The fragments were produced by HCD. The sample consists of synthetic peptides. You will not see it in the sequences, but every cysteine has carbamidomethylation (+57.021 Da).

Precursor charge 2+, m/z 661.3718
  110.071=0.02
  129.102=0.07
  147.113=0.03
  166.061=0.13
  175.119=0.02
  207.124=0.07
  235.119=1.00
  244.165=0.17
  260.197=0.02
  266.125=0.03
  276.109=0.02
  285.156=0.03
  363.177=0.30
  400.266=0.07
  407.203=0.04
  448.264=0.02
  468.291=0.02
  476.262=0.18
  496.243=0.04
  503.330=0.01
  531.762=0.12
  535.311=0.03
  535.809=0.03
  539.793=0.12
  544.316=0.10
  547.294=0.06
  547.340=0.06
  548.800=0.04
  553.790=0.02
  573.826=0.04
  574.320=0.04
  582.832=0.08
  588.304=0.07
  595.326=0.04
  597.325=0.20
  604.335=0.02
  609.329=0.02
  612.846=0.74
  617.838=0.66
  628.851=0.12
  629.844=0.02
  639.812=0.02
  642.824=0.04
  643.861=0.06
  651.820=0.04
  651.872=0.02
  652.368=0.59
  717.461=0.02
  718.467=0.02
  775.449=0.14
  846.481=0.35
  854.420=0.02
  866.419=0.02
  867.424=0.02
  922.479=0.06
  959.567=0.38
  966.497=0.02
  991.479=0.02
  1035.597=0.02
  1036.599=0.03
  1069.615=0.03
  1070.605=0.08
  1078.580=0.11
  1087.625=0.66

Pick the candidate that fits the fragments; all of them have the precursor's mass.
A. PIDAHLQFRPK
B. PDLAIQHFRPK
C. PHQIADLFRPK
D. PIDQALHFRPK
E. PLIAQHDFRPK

Option C: PHQIADLFRPK.

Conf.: very high, 99%
Peak assignments: 110.071 Imm-H, 129.102 y1-H2O+, 147.113 y1+, 207.124 a2+, 235.119 b2+, 244.165 y2+, 266.125 int(HQ), 363.177 b3+, 400.266 y3+, 448.264 a4+, 476.262 b4+, 535.311 y9-H2O++, 535.809 y9-H2O++ 13C, 539.793 b9++, 544.316 y9++, 547.294 b5+, 547.340 y4+, 604.335 y10-NH3++, 612.846 y10++, 652.368 precursor-H2O++, 775.449 y6+, 846.481 y7+, 922.479 b8+, 959.567 y8+, 1069.615 y9-H2O+, 1070.605 y9-NH3+, 1078.580 b9+, 1087.625 y9+